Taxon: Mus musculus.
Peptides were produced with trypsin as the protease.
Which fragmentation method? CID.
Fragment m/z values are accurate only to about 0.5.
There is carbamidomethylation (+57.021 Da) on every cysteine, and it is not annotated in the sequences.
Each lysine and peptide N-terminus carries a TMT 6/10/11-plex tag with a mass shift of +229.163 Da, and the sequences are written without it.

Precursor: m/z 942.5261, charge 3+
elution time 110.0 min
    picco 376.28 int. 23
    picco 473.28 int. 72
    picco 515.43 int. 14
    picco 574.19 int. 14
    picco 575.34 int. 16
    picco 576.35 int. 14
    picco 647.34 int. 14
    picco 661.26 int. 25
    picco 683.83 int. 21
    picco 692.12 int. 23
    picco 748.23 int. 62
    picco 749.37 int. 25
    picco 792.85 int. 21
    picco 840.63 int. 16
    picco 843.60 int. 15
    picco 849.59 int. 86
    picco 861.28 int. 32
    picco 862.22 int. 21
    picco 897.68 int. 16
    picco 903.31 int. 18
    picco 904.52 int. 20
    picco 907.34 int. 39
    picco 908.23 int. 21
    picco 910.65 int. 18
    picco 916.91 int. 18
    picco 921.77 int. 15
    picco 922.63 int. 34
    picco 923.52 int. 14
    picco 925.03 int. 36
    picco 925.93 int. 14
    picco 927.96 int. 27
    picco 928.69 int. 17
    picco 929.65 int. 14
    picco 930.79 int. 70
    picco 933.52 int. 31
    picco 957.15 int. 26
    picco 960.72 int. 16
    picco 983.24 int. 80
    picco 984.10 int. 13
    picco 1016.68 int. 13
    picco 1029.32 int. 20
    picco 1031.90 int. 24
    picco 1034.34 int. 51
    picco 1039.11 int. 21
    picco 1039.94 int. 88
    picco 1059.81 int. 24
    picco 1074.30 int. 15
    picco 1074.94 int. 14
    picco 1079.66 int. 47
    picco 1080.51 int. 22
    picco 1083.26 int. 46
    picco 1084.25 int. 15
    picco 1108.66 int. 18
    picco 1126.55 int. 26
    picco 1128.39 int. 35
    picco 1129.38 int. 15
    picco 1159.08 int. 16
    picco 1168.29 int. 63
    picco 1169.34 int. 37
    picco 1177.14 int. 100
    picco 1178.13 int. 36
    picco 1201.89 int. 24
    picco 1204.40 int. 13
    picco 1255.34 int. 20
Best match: FLHMLSNPVDLSNPAVISSTPK 0.99
Modifications: only the fixed ones
Molecular formula: C122[13C]8H211N29[15N]2O36S
Matched intensity: 49%
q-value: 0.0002
Order taken from the database: F1-L2, H3-M4, L5-D10, L11-N13, P21-K22
Matched peaks: 473.28 (y2), 574.19 (y3), 661.26 (y4), 748.23 (y5), 861.28 (y6), 1128.39 (y9), 1034.34 (y18(2+)), 1168.29 (y20(2+)), 692.12 (b10(2+)), 849.59 (b13(2+)), 897.68 (b14(2+)), 933.52 (b15(2+)), 983.24 (b16(2+)), 1039.94 (b17(2+)), 1083.26 (b18(2+)), 1126.55 (b19(2+)), 1177.14 (b20(2+)), 749.37 (y5 isotope), 862.22 (y6 isotope), 1129.38 (y9 isotope)